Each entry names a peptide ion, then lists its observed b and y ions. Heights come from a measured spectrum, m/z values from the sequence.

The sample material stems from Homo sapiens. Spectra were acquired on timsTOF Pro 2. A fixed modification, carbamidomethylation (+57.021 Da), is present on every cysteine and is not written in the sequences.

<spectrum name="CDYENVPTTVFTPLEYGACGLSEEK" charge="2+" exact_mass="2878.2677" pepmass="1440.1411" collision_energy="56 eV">
<mz>276.155 405.198 439.128 492.230 568.171 662.336 682.214 781.282 822.366 878.335 893.403 950.425 979.383 1080.430 1113.488 1179.499 1427.615 1452.667 1553.715</mz>
<height>56 38 46 47 45 38 42 100 63 40 27 31 49 24 33 46 35 11 21</height>
<assignment>"y2+" "y3+" "b3+" "y4+" "b4+" "y6+" "b5+" "b6+" "y7+" "b7+" "y8+" "y9+" "b8+" "b9+" "y10+" "b10+" "b12+" "y13+" "y14+"</assignment>
</spectrum>

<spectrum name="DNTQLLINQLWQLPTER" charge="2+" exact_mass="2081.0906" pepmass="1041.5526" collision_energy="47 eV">
<mz>331.125 405.209 459.183 502.262 572.267 615.346 685.352 743.405 798.436 912.479 929.484 1040.537 1042.568 1153.621 1170.627 1284.670 1339.700 1397.754 1467.759 1510.838 1580.843 1623.922</mz>
<height>28 25 28 100 42 80 30 52 46 23 52 28 14 32 3 21 25 15 14 17 22 11</height>
<assignment>"b3+" "y3+" "b4+" "y4+" "b5+" "y5+" "b6+" "y6+" "b7+" "b8+" "y7+" "b9+" "y8+" "b10+" "y9+" "y10+" "b11+" "y11+" "b12+" "y12+" "b13+" "y13+"</assignment>
</spectrum>

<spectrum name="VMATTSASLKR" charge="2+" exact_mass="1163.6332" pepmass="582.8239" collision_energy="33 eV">
<mz>403.201 503.330 574.367 661.399 662.318 762.447 863.495 934.532 990.529 1065.572</mz>
<height>56 55 47 41 40 42 41 100 29 40</height>
<assignment>"b4+" "y4+" "y5+" "y6+" "b7+" "y7+" "y8+" "y9+" "b10+" "y10+"</assignment>
</spectrum>

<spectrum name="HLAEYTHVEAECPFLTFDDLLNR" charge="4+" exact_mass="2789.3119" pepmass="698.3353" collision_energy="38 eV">
<mz>251.150 289.162 322.187 402.246 426.704 451.230 476.238 515.330 540.759 576.278 614.293 630.357 640.799 675.856 715.341 720.814 745.384 769.341 820.393 842.875 852.400 855.911 892.452 899.417 951.468 993.500 1080.511 1080.988 1106.584 1138.502 1151.548 1253.652 1280.591</mz>
<height>35 32 11 24 28 32 22 60 29 50 45 38 58 21 17 100 100 77 2 22 29 30 86 8 36 24 11 21 26 16 20 29 6</height>
<assignment>"b2+" "y2+" "b3+" "y3+" "b7++" "b4+" "b8++" "y4+" "b9++" "b10++" "b5+" "y5+" "b11++" "y11++" "b6+" "b12++" "y6+" "b13++" "y13++" "b14++" "b7+" "y14++" "y7+" "b15++" "b8+" "y8+" "b9+" "b18++" "y9+" "b19++" "b10+" "y10+" "b11+"</assignment>
</spectrum>

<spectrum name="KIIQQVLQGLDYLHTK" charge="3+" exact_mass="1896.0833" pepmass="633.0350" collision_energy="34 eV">
<mz>385.219 498.303 504.814 611.388 661.367 700.401 710.456 776.394 823.540 828.459 889.478 946.499 1008.620 1074.558 1187.642</mz>
<height>64 66 43 55 33 30 69 44 77 66 100 72 48 27 45</height>
<assignment>"y3+" "y4+" "b9++" "b5+" "y5+" "b12++" "b6+" "y6+" "b7+" "y14++" "y7+" "y8+" "b9+" "y9+" "y10+"</assignment>
</spectrum>

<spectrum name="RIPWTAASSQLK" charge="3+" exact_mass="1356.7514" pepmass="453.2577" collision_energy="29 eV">
<mz>238.147 270.192 388.255 403.224 475.287 553.325 562.320 606.330 633.357 654.372 704.394 725.409 796.446 805.441</mz>
<height>20 100 34 27 29 26 27 23 31 61 81 31 8 47</height>
<assignment>"y4++" "b2+" "y3+" "y8++" "y4+" "b4+" "y5+" "b11++" "y6+" "b5+" "y7+" "b6+" "b7+" "y8+"</assignment>
</spectrum>

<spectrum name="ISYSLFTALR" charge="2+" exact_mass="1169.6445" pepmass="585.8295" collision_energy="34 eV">
<mz>288.203 359.240 364.187 451.219 460.288 564.303 607.356 711.371 720.440 807.472 812.419 883.456 970.536 1057.568</mz>
<height>5 14 13 9 19 5 51 5 73 100 1 5 66 85</height>
<assignment>"y2+" "y3+" "b3+" "b4+" "y4+" "b5+" "y5+" "b6+" "y6+" "y7+" "b7+" "b8+" "y8+" "y9+"</assignment>
</spectrum>

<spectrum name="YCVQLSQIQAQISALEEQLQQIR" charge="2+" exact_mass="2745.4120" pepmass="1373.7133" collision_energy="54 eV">
<mz>324.101 551.228 664.312 751.344 785.463 879.403 914.505 992.487 1043.548 1120.546 1191.583 1227.669 1314.701 1319.641 1519.757</mz>
<height>62 59 17 74 40 57 54 100 88 53 50 52 30 53 26</height>
<assignment>"b2+" "b4+" "b5+" "b6+" "y6+" "b7+" "y7+" "b8+" "y8+" "b9+" "b10+" "y10+" "y11+" "b11+" "b13+"</assignment>
</spectrum>

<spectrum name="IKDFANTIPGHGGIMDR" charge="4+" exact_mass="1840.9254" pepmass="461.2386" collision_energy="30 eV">
<mz>290.146 357.213 393.190 421.186 421.701 470.227 504.282 575.319 591.292 648.313 689.362 785.372 842.394 939.447</mz>
<height>73 57 100 78 55 64 51 82 53 74 68 72 57 41</height>
<assignment>"y2+" "b3+" "y7++" "y3+" "y8++" "y9++" "b4+" "b5+" "y5+" "y6+" "b6+" "y7+" "y8+" "y9+"</assignment>
</spectrum>

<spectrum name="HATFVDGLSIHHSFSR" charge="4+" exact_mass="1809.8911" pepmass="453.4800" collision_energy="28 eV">
<mz>209.103 310.151 385.688 409.219 457.219 485.746 556.288 570.799 628.313 633.310 770.369 970.485</mz>
<height>58 100 57 41 51 63 11 58 45 62 41 11</height>
<assignment>"b2+" "b3+" "y6++" "y3+" "b4+" "y8++" "b5+" "y10++" "y11++" "y5+" "y6+" "y8+"</assignment>
</spectrum>